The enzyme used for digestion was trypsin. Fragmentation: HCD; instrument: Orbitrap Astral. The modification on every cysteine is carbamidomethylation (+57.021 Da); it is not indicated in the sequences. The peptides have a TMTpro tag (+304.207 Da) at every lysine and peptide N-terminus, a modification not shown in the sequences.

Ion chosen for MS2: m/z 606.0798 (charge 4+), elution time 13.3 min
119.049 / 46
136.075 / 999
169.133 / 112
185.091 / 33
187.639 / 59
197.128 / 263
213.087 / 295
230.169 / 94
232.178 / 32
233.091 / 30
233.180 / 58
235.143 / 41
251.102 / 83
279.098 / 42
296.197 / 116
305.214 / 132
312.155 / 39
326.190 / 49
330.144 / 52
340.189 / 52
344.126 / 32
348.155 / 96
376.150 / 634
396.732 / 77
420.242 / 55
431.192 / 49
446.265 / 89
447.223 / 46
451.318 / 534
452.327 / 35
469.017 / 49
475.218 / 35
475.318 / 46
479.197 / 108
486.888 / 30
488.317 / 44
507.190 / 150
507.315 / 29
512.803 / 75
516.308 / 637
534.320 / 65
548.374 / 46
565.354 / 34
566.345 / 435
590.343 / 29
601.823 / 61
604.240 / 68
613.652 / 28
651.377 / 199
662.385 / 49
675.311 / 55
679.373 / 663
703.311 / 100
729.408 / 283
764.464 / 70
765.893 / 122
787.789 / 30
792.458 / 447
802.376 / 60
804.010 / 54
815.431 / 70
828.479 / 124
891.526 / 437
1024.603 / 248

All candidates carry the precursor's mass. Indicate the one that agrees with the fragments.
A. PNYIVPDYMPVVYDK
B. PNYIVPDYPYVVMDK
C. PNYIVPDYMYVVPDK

A, i.e. PNYIVPDYMPVVYDK. Compare the matched b and y ions: 12 for A, 8 for B and 10 for C.

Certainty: very strong, 99%
Fragment annotation: 136.075 is imm Y, 169.133 is internal VP-CO, 185.091 is internal PD-CO, 197.128 is internal VP, 213.087 is internal PD, 251.102 is internal DY-CO, 279.098 is internal DY, 296.197 is internal PVV, 305.214 is whole tag, 312.155 is internal VPD, 376.150 is internal PDY, 451.318 is y1, 475.218 is internal VPDY, 488.317 is a2, 507.190 is internal PDYM, 512.803 is y6^2, 516.308 is b2, 566.345 is y2, 601.823 is p-NH3^4, 604.240 is internal PDYMP, 651.377 is a3, 679.373 is b3, 703.311 is internal PDYMPV, 729.408 is y3, 764.464 is a4, 765.893 is y10^2, 792.458 is b4, 815.431 is y11^2, 828.479 is y4, 891.526 is b5, 1024.603 is y6